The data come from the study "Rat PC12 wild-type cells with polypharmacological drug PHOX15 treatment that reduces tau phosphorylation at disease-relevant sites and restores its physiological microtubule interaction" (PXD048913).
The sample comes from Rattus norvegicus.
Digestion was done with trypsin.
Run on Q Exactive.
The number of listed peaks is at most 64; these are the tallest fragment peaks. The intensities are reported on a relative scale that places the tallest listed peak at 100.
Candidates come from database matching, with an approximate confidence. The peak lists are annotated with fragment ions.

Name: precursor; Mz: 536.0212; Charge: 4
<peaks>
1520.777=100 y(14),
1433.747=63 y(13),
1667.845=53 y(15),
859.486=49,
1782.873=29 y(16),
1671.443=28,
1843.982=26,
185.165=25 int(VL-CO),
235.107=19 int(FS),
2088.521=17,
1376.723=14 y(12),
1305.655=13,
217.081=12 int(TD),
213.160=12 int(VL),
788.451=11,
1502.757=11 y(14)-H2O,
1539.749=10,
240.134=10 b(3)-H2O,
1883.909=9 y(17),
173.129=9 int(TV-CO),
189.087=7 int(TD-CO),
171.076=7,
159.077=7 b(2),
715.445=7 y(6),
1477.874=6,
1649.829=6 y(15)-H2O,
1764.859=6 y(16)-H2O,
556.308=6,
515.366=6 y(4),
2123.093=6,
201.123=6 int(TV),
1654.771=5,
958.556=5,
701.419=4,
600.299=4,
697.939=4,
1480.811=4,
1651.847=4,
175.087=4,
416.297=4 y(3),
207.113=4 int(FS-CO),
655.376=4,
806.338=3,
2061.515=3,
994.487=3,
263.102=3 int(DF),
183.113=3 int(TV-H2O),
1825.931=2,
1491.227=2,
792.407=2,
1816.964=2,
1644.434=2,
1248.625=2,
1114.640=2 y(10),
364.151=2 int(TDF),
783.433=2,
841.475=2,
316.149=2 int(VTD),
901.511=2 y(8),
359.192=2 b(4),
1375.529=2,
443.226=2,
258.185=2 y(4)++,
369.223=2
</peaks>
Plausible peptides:
1) GTVTDFSGFDGRADAEVLRK [near certain]
PTMs: none
Chemical formula: C92H145N27O32
Theoretical neutral mass: 2140.0549 Da
Explained intensity: 64%
Bonds covered: 12 of 19
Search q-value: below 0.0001
Source protein: Annexin A5 (Anxa5, P14668)
Organism: Rattus norvegicus
Measured neutral mass: 2140.056 Da
Order taken from the database: G1-T2, F9-D10, G11-R12, A13-D14, A15-E16, L18-K20
Another precursor seems to contribute: KENALVQMADGSQAQLAMSHLNGHK [z=5] - 443.226 [b(4)]; 556.308 [b(5)]; 655.376 [b(6)]; 783.433 [b(7)]; 792.407 [y(7)]; 994.487 [y(9)]